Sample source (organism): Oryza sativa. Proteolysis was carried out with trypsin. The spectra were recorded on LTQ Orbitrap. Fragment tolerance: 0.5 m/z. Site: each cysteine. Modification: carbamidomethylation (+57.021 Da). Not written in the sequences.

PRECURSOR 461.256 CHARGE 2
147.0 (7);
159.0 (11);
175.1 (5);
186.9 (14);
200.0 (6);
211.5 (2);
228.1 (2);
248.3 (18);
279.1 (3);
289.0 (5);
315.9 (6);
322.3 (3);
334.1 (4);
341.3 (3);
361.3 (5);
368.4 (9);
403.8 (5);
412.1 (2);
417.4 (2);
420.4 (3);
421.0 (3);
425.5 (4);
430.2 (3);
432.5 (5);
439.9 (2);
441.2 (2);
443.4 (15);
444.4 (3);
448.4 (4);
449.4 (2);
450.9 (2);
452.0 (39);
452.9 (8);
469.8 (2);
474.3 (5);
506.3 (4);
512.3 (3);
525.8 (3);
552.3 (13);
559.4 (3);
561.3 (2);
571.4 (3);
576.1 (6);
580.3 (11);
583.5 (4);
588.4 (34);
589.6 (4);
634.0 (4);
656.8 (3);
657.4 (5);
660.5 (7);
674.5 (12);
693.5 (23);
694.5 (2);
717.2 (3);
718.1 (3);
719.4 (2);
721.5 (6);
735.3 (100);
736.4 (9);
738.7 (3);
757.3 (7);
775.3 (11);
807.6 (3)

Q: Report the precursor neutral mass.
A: (m/z − 1.00728) × 2 = 920.497 Da.

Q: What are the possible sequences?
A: DAFNLLTK [confident, 99%]

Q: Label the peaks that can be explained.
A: y1+ = 147.0, a2+ = 159.0, b2+ = 186.9, y2+ = 248.3, b3+ = 334.1, y3+ = 361.3, y6++ = 368.4, b4-H2O+ = 430.2, precursor-H2O++ = 452.0, y4+ = 474.3, b5+ = 561.3, y5+ = 588.4, y5+ 13C = 589.6, b6+ = 674.5, y6+ = 735.3, y6+ 13C = 736.4, b7+ = 775.3

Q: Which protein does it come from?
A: Nuclear pore complex protein Nup155 (Os06g0305200, A0A0P0WVP2), residues 914 to 921 (shared; other genes: 1).

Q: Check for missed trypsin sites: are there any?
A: Zero missed sites.